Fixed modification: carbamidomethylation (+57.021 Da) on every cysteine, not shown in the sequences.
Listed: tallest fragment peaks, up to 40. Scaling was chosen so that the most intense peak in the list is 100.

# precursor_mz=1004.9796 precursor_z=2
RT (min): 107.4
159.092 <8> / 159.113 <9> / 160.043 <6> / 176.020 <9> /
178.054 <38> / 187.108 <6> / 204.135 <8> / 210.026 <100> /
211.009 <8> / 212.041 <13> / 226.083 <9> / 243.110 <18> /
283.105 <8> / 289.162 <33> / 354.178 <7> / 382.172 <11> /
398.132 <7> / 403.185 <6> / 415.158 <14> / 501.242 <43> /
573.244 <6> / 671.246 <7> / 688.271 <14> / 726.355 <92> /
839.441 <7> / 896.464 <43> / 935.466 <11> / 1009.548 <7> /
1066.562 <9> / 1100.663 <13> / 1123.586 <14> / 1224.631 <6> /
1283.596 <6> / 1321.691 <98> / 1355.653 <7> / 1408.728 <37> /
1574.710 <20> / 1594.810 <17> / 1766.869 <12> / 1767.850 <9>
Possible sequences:
#1 NQGDWSPTGGIGLPQPDNR | 99%
Calculated monoisotopic mass: 2007.9399 Da
Error: +2.4 ppm
Matched intensity: 64%
Bonds covered: 13 of 18
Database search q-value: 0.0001
Taxon: Drosophila melanogaster
Order not fixed by the main ion series: N1-Q2, G3-D4, P14-Q15, P16-D17, N18-R19
Fragment assignments:
| m/z | ion |
|---|---|
| 159.092 | imm W |
| 226.083 | b2-NH3 |
| 243.110 | b2 |
| 283.105 | b3-NH3 |
| 289.162 | y2 |
| 398.132 | b4-NH3 |
| 415.158 | b4 |
| 501.242 | y4 |
| 671.246 | b6-NH3 |
| 688.271 | b6 |
| 726.355 | y6 |
| 839.441 | y7 |
| 896.464 | y8 |
| 1009.548 | y9 |
| 1066.562 | y10 |
| 1123.586 | y11 |
| 1224.631 | y12 |
| 1283.596 | b13 |
| 1321.691 | y13 |
| 1408.728 | y14 |
| 1594.810 | y15 |
| 1766.869 | y17 |

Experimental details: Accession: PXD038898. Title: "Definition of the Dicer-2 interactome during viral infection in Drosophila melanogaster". Taxon: Drosophila melanogaster. Sample details: material: whole adult flies; extract: anti-GFP immunoprecipitate. The proteins underwent trypsin digestion. Note that the instrument was Q Exactive.